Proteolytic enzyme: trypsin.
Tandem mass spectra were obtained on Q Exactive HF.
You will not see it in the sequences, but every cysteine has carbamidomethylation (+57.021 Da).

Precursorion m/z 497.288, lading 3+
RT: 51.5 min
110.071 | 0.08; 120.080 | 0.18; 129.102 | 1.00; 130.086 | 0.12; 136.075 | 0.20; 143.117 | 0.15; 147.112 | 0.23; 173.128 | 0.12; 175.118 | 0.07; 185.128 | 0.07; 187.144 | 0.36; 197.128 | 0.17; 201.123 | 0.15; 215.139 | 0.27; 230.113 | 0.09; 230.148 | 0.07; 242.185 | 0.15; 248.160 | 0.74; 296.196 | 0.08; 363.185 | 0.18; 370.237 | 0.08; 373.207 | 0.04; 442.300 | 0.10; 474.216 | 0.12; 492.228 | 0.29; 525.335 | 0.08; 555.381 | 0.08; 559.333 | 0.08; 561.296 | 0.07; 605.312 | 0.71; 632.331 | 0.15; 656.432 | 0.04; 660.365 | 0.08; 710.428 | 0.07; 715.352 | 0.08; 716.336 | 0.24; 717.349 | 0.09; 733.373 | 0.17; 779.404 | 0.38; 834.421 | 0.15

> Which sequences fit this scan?
IKISLTTQLEDTK
How sure: secure, 99%

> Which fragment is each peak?
- y1 +K, 147.112
- y2 +T, 248.160
- y3 +D, 363.185
- y4 +E, 492.228
- y5 +L, 605.312
- y6 +Q, 733.373
- y7 +T, 834.421
- b2 +IK, 242.185
- b4 +IS, 442.300
- b5 +L, 555.381
- b6 +T, 656.432
- y1-H2O, 129.102
- y1-NH3, 130.086
- y2-H2O, 230.148
- y4-H2O, 474.216
- y6-H2O, 715.352
- y6-NH3, 716.336
- b7-H2O 2+, 370.237
- internal IS-CO, 173.128
- internal LT-CO, 187.144
- internal LT-H2O, 197.128
- internal IS, 201.123
- internal LT, 215.139
- internal TQ, 230.113

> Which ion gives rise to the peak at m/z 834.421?
m/z 834.421 represents y7, namely the last 7 residues (TQLEDTK), charge 1+.